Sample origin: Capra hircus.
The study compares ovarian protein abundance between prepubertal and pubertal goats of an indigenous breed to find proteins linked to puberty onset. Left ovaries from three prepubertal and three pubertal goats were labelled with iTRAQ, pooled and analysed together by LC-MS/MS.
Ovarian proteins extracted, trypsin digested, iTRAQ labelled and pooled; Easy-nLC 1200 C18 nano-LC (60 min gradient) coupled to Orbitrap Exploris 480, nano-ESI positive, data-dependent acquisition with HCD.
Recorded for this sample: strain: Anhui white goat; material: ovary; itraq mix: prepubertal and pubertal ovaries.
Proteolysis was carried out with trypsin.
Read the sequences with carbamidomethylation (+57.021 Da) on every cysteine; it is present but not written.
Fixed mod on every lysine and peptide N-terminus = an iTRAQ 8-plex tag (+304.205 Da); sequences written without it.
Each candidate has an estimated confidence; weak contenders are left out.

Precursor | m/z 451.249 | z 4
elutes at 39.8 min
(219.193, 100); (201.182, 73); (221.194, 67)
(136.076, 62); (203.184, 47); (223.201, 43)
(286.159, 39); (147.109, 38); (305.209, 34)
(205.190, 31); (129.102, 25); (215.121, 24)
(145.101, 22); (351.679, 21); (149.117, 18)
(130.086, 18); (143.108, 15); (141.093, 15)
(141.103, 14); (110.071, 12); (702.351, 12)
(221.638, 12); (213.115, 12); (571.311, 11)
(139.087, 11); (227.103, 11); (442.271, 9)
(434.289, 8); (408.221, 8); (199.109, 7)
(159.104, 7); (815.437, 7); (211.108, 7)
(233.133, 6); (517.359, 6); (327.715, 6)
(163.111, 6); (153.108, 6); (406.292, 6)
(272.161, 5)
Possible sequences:
  HEMLPEFYK	probable, 95%
Monoisotopic mass: 1800.9694 Da
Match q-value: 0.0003
Order not fixed by the main ion series: P5-K9
Labelled peaks: 136.076 Imm-Y, 286.159 b2 2+, 305.209 whole tag, 351.679 b3 2+, 110.071 Imm-H, 702.351 b3, 221.638 b1 2+, 571.311 b2, 442.271 b1, 434.289 y1-NH3, 408.221 b4 2+, 815.437 b4